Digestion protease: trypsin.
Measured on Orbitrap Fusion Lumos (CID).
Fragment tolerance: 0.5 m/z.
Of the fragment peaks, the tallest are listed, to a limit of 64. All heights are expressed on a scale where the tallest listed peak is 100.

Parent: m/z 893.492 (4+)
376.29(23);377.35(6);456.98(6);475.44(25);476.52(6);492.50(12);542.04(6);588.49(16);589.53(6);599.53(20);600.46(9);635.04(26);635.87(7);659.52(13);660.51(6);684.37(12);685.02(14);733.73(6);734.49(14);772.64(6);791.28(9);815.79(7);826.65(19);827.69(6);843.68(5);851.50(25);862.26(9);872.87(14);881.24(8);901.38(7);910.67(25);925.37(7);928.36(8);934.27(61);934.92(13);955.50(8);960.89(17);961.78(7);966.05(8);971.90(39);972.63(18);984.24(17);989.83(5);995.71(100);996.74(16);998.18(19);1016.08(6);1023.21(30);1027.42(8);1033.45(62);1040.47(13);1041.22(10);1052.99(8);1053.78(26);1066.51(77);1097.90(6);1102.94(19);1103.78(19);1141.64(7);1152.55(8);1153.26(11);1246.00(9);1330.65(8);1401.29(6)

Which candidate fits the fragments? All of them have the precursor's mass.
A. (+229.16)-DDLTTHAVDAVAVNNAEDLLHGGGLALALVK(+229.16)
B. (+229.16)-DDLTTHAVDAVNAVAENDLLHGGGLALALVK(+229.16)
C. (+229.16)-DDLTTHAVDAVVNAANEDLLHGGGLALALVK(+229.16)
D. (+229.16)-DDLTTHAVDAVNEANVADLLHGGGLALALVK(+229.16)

Best fit: C
Match counts for b and y ions: 24 for A, 26 for B, 30 for C and 22 for D.

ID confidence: near certain
Identified fragments: [(376.29, "y1"), (377.35, "y1 iso1"), (456.98, "b6++"), (475.44, "y2"), (476.52, "y2 iso1"), (492.50, "b7++"), (542.04, "b8++"), (588.49, "y3"), (589.53, "y3 iso1"), (599.53, "b9++"), (635.04, "b10++ or y17-H2O+++"), (659.52, "y4"), (660.51, "y4 iso1"), (684.37, "b11++"), (772.64, "y5"), (791.28, "b13++"), (826.65, "b14++ or y6-NH3"), (843.68, "y6"), (862.26, "b15++"), (872.87, "b24+++"), (925.37, "y16++"), (934.27, "b26+++"), (960.89, "y17++"), (971.90, "b27+++"), (1097.90, "b19++"), (1102.94, "y20++"), (1152.55, "y21++"), (1330.65, "y25++")]